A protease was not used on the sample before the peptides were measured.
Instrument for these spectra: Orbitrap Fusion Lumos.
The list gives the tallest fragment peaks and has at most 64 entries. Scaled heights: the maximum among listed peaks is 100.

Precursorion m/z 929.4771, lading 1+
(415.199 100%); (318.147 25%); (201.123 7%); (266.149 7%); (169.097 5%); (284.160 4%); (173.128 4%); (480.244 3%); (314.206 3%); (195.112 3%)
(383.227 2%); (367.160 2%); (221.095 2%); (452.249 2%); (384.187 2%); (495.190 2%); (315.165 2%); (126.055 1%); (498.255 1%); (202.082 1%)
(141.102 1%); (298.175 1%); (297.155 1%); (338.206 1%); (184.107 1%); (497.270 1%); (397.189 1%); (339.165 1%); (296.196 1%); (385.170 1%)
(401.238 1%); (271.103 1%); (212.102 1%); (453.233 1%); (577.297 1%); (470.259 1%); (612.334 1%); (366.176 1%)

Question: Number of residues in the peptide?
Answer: The peptide is 9 residues long.

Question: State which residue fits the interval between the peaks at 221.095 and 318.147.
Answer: For a gap of 97.052, the match is proline (P), with residue mass 97.053.

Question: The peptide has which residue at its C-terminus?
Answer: Methionine, i.e. M.

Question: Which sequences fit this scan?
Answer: SLISNPPAM
Estimated confidence: firm, 99%
Lower-ranked matches: n/a

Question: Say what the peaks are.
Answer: 141.102 int. PA-CO; 169.097 int. PA; 173.128 a2; 184.107 int. NP-CO; 195.112 int. PP; 201.123 b2; 202.082 int. SN; 212.102 int. NP; 221.095 y2; 266.149 int. PPA; 297.155 int. ISN-H2O; 314.206 b3; 315.165 int. ISN; 318.147 y3; 383.227 b4-H2O; 397.189 y4-H2O; 401.238 b4; 415.199 y4; 497.270 b5-H2O; 498.255 b5-NH3; 612.334 b6

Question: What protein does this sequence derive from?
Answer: Nck-associated protein 1-like (NCKAP1L, P55160, Homo sapiens), residues 229 to 237.

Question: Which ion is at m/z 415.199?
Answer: m/z 415.199 is due to y4, that is, the last 4 residues (PPAM), charge 1+.